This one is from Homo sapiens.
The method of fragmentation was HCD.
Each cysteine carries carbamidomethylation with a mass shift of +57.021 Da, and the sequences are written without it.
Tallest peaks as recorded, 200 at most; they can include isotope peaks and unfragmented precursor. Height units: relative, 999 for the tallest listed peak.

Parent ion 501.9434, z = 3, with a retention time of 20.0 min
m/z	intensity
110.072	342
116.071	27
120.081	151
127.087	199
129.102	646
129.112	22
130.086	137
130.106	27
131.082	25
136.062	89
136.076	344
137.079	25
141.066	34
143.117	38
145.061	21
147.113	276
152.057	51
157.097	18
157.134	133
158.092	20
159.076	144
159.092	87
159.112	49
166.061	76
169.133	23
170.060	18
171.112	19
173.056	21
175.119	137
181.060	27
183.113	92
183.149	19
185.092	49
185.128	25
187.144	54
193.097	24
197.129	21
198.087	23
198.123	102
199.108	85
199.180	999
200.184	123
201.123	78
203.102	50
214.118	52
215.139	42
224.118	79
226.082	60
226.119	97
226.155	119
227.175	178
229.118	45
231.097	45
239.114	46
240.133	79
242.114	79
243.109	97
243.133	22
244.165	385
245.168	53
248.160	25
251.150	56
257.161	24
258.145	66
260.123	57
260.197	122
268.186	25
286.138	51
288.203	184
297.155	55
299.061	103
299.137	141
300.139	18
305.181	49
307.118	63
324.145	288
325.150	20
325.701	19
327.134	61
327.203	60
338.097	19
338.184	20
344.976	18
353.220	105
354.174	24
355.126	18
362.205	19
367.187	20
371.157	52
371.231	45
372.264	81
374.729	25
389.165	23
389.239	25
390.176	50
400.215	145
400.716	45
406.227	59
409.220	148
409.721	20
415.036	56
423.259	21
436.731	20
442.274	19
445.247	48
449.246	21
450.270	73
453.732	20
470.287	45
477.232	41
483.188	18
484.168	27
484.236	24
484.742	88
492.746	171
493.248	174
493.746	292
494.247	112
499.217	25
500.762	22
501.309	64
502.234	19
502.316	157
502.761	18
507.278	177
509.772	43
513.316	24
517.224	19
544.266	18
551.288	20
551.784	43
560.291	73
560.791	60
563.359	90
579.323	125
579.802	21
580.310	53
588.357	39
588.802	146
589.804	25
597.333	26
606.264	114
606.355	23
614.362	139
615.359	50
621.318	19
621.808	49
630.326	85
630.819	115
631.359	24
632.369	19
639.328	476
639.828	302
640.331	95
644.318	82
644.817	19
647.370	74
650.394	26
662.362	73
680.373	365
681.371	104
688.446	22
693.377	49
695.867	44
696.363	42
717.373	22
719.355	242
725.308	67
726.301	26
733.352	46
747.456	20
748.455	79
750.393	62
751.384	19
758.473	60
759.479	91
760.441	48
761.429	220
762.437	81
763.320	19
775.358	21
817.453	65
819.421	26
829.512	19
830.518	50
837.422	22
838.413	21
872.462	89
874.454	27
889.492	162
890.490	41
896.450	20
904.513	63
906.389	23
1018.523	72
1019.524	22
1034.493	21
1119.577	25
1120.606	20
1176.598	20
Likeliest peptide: LITGTEQFNQKPK (0.99)
PTMs: none
Molecular formula: C67H110N18O21
Calculated monoisotopic mass: 1502.8093 Da
Error: -0.6 ppm
Share of listed intensity explained: 37%
Source protein: Golgi-specific brefeldin A-resistance guanine nucleotide exchange factor 1 (GBF1, Q92538)
Position in protein: 704-716
Organism: Homo sapiens
Order not shown by the fragments: N9-Q10
Labelled peaks: immonium F (120.081), y1-H2O+ (129.102), y1-NH3+ (130.086), y1-H2O+ 13C (130.106), y1+ (147.113), a2+ (199.180), a2+ 13C (200.184), y2-H2O+ (226.155), b2+ (227.175), internal-TGT-H2O (242.114), y2+ (244.165), y2+ 13C (245.168), internal-TGT (260.123), y3+ (372.264), internal-TGTE (389.165), internal-QFN (390.176), y7-NH3++ (436.731), y7++ (445.247), y8++ (509.772), y9-H2O++ (551.288), y9-NH3++ (551.784), y9++ (560.291), y9++ 13C (560.791), y10-H2O++ (579.802), y10++ (588.802), y5+ (614.362), y11-H2O++ (630.326), y11-NH3++ (630.819), y11++ (639.328), y11++ 13C (639.828), y11++ 13C2 (640.331), y12++ (695.867), y12++ 13C (696.363), y6+ (761.429), y6+ 13C (762.437), y7+ (889.492), y7+ 13C (890.490), y8+ (1018.523), y8+ 13C (1019.524), y9+ (1119.577), y10+ (1176.598)